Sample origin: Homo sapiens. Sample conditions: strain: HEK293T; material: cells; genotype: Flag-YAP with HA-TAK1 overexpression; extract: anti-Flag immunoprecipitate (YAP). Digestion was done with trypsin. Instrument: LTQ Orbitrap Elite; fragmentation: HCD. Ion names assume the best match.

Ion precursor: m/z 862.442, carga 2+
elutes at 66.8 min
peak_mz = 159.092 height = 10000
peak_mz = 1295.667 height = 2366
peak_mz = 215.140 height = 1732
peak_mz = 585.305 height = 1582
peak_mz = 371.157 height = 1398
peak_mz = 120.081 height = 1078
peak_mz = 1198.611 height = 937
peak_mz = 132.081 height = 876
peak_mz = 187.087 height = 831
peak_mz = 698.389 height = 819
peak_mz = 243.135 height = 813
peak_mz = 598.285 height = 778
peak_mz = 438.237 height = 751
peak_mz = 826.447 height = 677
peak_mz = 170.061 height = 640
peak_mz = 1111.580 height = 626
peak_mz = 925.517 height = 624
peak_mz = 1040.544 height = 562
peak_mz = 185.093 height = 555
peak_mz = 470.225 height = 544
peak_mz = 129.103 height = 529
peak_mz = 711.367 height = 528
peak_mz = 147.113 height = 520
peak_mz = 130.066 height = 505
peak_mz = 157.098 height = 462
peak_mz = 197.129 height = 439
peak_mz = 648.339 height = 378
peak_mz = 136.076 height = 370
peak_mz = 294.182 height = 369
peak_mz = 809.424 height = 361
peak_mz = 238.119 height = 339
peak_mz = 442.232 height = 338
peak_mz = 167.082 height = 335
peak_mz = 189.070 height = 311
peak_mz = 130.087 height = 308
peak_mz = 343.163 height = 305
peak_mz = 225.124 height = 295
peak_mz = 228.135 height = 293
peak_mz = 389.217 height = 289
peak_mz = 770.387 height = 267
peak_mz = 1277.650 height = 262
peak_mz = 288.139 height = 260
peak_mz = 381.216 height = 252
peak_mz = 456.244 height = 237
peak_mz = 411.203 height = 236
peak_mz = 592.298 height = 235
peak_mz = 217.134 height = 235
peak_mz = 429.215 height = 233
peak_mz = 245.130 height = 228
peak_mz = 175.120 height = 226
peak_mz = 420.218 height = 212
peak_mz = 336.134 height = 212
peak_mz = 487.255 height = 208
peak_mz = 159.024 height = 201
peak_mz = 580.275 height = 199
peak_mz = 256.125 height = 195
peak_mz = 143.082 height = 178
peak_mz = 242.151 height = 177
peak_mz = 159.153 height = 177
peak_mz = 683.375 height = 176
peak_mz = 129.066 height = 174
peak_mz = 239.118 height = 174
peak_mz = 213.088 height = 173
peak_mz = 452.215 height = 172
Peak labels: 147.113: y1 +K, 294.182: y2 +F, 381.216: y3 +S, 438.237: y4 +G, 585.305: y5 +F, 698.389: y6 +I, 826.447: y7 +Q, 925.517: y8 +V, 1040.544: y9 +D, 1111.580: y10 +A, 1198.611: y11 +S, 1295.667: y12 +P, 648.339: y12²⁺, 243.135: b2 +EL, 429.215: b3 +W, 129.103: y1-H2O, 130.087: y1-NH3, 809.424: y7-NH3, 1277.650: y12-H2O, 225.124: b2-H2O, 411.203: b3-H2O, 215.140: a2, 157.098: int(PS-CO), 167.082: int(PS-H2O), 185.093: int(PS), 228.135: int(VQ), 242.151: int(QI), 343.163: int(DVQ), 371.157: int(PSAD), 389.217: int(QIF), 456.244: int(DVQI), 470.225: int(PSADV), 598.285: int(PSADVQ), 120.081: F immonium, 159.092: W immonium
Plausible peptides:
- ELWPSADVQIFGSFK	0.99
Modifications: none
Bond coverage: 13 of 14
Observed mass: 1722.869 Da
Order not fixed by the main ion series: E1-L2